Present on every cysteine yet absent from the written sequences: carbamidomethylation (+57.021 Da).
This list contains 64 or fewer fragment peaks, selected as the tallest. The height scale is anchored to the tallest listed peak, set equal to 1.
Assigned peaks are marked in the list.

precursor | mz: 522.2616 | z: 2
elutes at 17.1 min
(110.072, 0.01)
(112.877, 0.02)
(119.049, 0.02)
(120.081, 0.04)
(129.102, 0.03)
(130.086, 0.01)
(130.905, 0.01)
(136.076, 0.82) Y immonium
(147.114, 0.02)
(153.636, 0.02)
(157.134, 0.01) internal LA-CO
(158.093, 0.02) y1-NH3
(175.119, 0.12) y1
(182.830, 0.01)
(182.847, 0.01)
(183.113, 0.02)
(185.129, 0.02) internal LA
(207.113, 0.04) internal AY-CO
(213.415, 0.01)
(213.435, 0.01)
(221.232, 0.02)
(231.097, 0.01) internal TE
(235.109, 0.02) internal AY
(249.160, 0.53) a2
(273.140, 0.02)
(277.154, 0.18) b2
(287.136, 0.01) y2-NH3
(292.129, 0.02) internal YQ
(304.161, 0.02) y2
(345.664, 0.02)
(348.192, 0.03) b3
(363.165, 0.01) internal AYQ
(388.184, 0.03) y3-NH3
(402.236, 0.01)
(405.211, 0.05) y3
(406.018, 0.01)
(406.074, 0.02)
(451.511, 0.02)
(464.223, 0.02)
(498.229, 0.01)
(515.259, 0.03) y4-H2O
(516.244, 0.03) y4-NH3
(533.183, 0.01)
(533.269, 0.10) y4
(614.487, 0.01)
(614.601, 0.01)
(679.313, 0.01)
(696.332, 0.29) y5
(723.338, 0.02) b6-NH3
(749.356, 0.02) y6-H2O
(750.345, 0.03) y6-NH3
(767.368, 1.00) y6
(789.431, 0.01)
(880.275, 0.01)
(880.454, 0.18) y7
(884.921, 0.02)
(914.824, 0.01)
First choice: YLAYQTER
Estimated probability: 0.99
Explained intensity: 88%; Bonds covered: 7 of 7; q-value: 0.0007; Protein's organism: Saccharomyces cerevisiae; Observed mass: 1042.509 Da; Termini: one end was not made by the enzyme; Residues the ladder does not order: none

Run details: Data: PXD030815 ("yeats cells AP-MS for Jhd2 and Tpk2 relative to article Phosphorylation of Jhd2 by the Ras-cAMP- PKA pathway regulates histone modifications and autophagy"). Taxon: Saccharomyces cerevisiae. Experimental condition: material: affinity-purified protein complexes from cell lysate; medium: YPD rich medium; time: grown to OD600 1.0; extract: anti-FLAG or IgG bead affinity purification, on-bead trypsin digest. The protease here was trypsin. Precursors were fragmented using HCD; instrument: Q Exactive HF.